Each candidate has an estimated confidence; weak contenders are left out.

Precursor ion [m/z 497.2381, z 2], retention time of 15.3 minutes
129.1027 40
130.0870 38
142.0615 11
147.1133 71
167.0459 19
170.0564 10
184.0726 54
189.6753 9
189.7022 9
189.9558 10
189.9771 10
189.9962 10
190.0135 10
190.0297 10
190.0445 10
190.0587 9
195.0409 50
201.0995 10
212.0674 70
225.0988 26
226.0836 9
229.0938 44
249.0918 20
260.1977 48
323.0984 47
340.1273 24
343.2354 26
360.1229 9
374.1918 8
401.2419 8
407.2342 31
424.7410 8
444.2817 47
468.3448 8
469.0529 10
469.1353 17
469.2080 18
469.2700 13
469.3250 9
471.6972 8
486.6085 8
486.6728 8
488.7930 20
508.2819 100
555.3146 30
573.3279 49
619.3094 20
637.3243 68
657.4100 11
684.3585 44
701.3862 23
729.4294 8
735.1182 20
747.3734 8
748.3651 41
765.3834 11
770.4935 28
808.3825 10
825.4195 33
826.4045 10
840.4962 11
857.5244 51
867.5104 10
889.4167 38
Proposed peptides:
  NNQETM[Oxidation]IK, 99%
PTMs: oxidation on M6
Elemental formula: C39H68N12O16S
Calculated monoisotopic mass: 992.4597 Da
Cleavages seen: 6 of 7
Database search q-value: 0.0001
Protein: Telomere-associated protein RIF1 (RIF1, Q5UIP0)
Residues: 1251-1258
Taxon: Homo sapiens
Observed mass: 992.462 Da
Order not shown by the fragments: none
Ions assigned: {"y1-H2O": 129.1027, "y1-NH3": 130.0870, "y1": 147.1133, "a2": 201.0995, "b2-NH3": 212.0674, "b2": 229.0938, "y2": 260.1977, "b3-NH3": 340.1273, "y3-CH4SO": 343.2354, "y6-H2O++": 374.1918, "y3": 407.2342, "y4-CH4SO": 444.2817, "y4": 508.2819, "y5-CH4SO": 573.3279, "y5-H2O": 619.3094, "y5": 637.3243, "y6-CH4SO": 701.3862, "y6-H2O": 747.3734, "y6": 765.3834}

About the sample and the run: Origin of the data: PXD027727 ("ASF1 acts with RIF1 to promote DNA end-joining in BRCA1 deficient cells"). The sample was prepared from Homo sapiens. Sample conditions: strain: HEK293T; material: cells; genotype: SFB tag knock-in at endogenous RIF1 N-terminus; treatment: bait: SFB-RIF1; extract: chromatin fraction, tandem affinity purification. Digestion protease: trypsin. Instrument: Q Exactive HF, HCD.